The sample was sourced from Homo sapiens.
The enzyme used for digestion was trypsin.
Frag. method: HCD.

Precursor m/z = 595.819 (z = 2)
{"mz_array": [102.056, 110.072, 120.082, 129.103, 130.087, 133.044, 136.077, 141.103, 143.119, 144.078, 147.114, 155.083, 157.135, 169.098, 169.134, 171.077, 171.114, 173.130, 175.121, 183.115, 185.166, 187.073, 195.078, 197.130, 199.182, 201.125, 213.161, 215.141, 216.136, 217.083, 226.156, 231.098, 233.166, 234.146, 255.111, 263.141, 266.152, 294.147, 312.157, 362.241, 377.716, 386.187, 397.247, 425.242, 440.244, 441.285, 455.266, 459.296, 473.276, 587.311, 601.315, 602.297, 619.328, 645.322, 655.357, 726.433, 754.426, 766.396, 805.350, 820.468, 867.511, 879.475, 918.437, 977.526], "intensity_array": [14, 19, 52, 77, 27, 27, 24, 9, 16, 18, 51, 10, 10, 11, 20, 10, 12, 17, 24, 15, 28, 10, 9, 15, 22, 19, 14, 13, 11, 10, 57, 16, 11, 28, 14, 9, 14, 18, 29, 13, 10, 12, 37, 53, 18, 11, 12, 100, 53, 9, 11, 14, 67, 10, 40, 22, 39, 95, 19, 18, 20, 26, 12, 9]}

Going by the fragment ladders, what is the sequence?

The precursor appears at m/z 595.819 with charge 2+; its neutral mass is 1189.623 Da.

From the C-terminus, the y series, with water plus one proton (19.018) as its origin:
y1 147.114: +128.096 = K
y2 234.146: +87.032 = S
y3 362.241: +128.095 = K
y4 459.296: +97.055 = P
y5 619.328: +160.032 = C(+57.02)
y6 766.396: +147.068 = F
y7 879.475: +113.079 = L/I
Remaining mass between the last y ion and MH+: 311.16 = an unread stretch

In the b series, reading runs from the N-terminus and begins at a proton (1.007):
b(n) 312.157: +311.150 = an unread stretch
b(n) 425.242: +113.085 = L/I

From these steps alone: <gap 311.150>LFC(cam)PKSK. Mass does not tell L from I, so L stands for either.

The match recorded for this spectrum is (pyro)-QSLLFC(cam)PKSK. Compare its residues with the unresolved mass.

Gap 311.150 -> (pyro)-QSL (311.148)
Total: 1189.617 Da calculated, 1189.623 Da from the precursor.

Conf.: very high, 99%
Fragment annotation:
* 147.114 = y1
* 234.146 = y2
* 362.241 = y3
* 459.296 = y4
* 619.328 = y5
* 766.396 = y6
* 879.475 = y7
* 440.244 = y7(2+)
* 312.157 = b3
* 425.242 = b4
* 129.103 = y1-H2O
* 130.087 = y1-NH3
* 216.136 = y2-H2O
* 441.285 = y4-H2O
* 601.315 = y5-H2O
* 602.297 = y5-NH3
* 294.147 = b3-H2O
* 171.077 = a2
* 397.247 = a4
* 587.311 = prec-NH3(2+)
* 173.130 = internal SL-CO
* 183.115 = internal SL-H2O
* 201.125 = internal SL
* 226.156 = internal PK
* 386.187 = internal C(cam)PK
* 120.082 = imm F
* 133.044 = imm C(cam)